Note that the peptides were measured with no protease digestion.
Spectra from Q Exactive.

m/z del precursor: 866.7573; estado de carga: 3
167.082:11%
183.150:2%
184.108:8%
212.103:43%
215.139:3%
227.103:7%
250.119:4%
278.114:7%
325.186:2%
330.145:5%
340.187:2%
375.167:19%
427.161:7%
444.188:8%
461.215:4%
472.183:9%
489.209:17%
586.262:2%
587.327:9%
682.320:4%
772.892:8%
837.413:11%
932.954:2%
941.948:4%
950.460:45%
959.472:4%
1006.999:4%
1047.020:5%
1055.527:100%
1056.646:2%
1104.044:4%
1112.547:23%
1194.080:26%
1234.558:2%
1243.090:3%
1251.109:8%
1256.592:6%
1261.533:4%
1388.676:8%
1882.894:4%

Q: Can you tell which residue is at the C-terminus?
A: Residue: glycine (G).

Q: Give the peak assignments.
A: y6 = 587.327 | y9 = 959.472 | y14 = 1388.676 | y15^2+ = 772.892 | y16^2+ = 837.413 | y18^2+ = 950.460 | y19^2+ = 1006.999 | y20^2+ = 1055.527 | y21^2+ = 1112.547 | y22^2+ = 1194.080 | y23^2+ = 1251.109 | b2 = 212.103 | b3 = 375.167 | b4 = 489.209 | b5 = 586.262 | b17 = 1882.894 | b17^2+ = 941.948 | y20-NH3^2+ = 1047.020 | y21-NH3^2+ = 1104.044 | b4-NH3 = 472.183 | b6-NH3 = 682.320 | a2 = 184.108 | a4 = 461.215 | PE internal = 227.103 | NY-CO internal = 250.119 | NY internal = 278.114 | NPL internal = 325.186 | LPE internal = 340.187 | AWGE internal = 444.188

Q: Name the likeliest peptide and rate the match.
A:
  PNYNPLPEERPGGFAWGEGQRLGG, probability 0.99

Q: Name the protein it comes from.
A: Derlin-2 (Derl2, Q8BNI4, Mus musculus), residues 216 to 239.

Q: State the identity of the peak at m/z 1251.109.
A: The signal at m/z 1251.109 is annotated y23^2+: the last 23 residues (NYNPLPEERPGGFAWGEGQRLGG), charge 2+.

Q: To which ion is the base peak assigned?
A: The signal at m/z 1055.527 is annotated y20^2+: the last 20 residues (PLPEERPGGFAWGEGQRLGG), charge 2+.